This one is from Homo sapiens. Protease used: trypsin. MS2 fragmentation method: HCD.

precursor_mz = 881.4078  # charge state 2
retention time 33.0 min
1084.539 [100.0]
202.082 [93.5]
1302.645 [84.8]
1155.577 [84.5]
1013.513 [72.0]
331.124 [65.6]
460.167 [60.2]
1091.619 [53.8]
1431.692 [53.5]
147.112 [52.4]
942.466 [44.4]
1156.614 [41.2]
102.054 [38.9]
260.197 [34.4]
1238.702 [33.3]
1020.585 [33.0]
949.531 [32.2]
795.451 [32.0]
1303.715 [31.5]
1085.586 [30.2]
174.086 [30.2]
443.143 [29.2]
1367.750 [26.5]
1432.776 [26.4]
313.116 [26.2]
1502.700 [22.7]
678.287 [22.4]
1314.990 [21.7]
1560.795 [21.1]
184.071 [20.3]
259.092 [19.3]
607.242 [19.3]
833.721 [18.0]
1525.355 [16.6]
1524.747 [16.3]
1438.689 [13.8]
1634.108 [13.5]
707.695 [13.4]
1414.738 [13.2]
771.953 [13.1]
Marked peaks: 147.112: y1, 260.197: y2, 795.451: y6, 942.466: y7, 1013.513: y8, 1084.539: y9, 1155.577: y10, 1302.645: y11, 1431.692: y12, 202.082: b2, 331.124: b3, 460.167: b4, 607.242: b5, 184.071: b2-H2O, 313.116: b3-H2O, 443.143: b4-NH3, 678.287: b12-H2O^2+, 174.086: a2, 259.092: int. EE, 102.054: immonium E
Match: NSEEFAAAM(ox)SRYELK
Posterior probability: 99%
Modified residues: oxidation on M9 | Formula: C75H116N20O27S | Theoretical neutral mass: 1760.8039 Da | Precursor error: -1.6 ppm | Bonds covered: 10 of 14 | Source protein: Apolipoprotein B-100 (APOB, P04114) | Location: 118-132 | Species: Homo sapiens | Neutral mass: 1760.801 Da | Residues whose order the peaks leave open: N1-S2, S10-E13